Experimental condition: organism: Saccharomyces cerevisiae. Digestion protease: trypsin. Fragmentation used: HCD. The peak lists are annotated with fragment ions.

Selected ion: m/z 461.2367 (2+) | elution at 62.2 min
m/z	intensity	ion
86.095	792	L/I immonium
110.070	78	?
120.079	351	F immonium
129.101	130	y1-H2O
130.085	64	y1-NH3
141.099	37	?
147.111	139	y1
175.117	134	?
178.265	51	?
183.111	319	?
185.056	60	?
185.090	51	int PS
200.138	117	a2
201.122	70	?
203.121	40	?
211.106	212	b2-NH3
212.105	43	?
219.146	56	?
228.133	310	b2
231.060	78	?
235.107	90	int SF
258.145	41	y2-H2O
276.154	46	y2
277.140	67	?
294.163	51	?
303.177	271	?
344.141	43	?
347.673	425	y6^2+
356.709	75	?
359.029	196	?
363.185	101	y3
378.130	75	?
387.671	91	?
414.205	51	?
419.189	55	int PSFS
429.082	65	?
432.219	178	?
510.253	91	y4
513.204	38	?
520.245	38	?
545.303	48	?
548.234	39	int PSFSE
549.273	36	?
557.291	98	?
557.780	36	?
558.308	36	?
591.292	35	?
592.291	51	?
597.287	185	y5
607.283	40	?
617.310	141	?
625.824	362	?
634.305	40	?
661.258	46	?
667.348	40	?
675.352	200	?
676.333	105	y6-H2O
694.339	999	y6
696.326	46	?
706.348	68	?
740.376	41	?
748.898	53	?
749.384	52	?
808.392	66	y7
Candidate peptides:
#1 LNPSFSEK (very high, 99%)
PTMs: none
Elemental formula: C41H64N10O14
Share of listed intensity explained: 55%
Backbone bonds with an ion: 7 of 7
Cleavage: one end was not made by the enzyme
Stretches of unproven order: none